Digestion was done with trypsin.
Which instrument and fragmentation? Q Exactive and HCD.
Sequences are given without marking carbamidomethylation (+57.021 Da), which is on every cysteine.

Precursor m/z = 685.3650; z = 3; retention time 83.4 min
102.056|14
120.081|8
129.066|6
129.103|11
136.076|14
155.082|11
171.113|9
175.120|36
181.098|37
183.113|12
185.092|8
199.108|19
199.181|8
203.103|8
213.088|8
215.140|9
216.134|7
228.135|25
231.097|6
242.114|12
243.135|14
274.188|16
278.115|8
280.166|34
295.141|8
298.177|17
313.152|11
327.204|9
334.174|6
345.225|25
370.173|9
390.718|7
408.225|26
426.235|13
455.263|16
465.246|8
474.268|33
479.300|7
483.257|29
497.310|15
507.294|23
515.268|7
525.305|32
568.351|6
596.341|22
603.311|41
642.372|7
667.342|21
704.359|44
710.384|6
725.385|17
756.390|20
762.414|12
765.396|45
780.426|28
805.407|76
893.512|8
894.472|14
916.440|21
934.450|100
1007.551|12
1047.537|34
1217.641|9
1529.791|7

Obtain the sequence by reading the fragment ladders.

Since the precursor at m/z 685.3650 has charge 3+, its neutral mass is 2053.073 Da.

The y-ion series, read from the C-terminus, with a start of 19.018 (water plus a proton):
y1 175.120: +156.102 = R
y2 274.188: +99.068 = V
y3 345.225: +71.037 = A
y4 474.268: +129.043 = E
y5 603.311: +129.043 = E
y6 704.359: +101.048 = T
y7 805.407: +101.048 = T
y8 934.450: +129.043 = E
y9 1047.537: +113.087 = L/I
y11 1217.641: +170.104 = a gap consistent with A + V, or G + L/I
y ion 1529.791: +312.150 = a stretch that the mass alone does not identify
How far from the last y ion to MH+? 524.29 = a stretch that the mass alone does not identify

b ladder as read from the N-terminus, with a proton (1.007) as the base:
b ion 129.066: +128.059 = a gap consistent with Q, or A + G
b ion 228.135: +99.069 = V
b ion 426.235: +198.100 = a gap consistent with P + T
b ion 525.305: +99.070 = V
b ion 894.472: +369.167 = a stretch that the mass alone does not identify
b ion 1007.551: +113.079 = L/I

Across the two ladders, b 894.472 to the complement of y 1217.641: 57.03 = G

Sequence with mass gaps: [128.059 Da]V[198.100 Da]V[312.150 Da]GLLETTEEAVR. L is written for L/I.

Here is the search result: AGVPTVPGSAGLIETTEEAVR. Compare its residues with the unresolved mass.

AG weighs 128.059, for the gap of 128.059.
PT weighs 198.100, for the gap of 198.100.
PGSA weighs 312.143, for the gap of 312.150.
The peptide's calculated mass is 2053.069 Da.

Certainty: very high, 99%
Explained peaks:
mz,ion
175.12,y1
274.19,y2
345.23,y3
474.27,y4
603.31,y5
704.36,y6
805.41,y7
934.45,y8
1047.54,y9
1217.64,y11
1529.79,y15
765.40,y15(2+)
129.07,b2
228.14,b3
426.24,b5
525.31,b6
894.47,b11
1007.55,b12
916.44,y8-H2O
515.27,y9-H2O(2+)
756.39,y15-H2O(2+)
408.23,b5-H2O
507.29,b6-H2O
497.31,a6
155.08,int(PG)
171.11,int(GL)
181.10,int(PT-H2O)
185.09,int(TT-H2O)
199.11,int(PT)
203.10,int(TT)
213.09,int(ET-H2O)
215.14,int(IE-CO)
231.10,int(ET)
242.11,int(PGS)
243.14,int(IE)
280.17,int(VPT-H2O)
298.18,int(VPT)
313.15,int(PGSA)
370.17,int(PGSAG)
483.26,int(PGSAGL)
102.06,Imm-E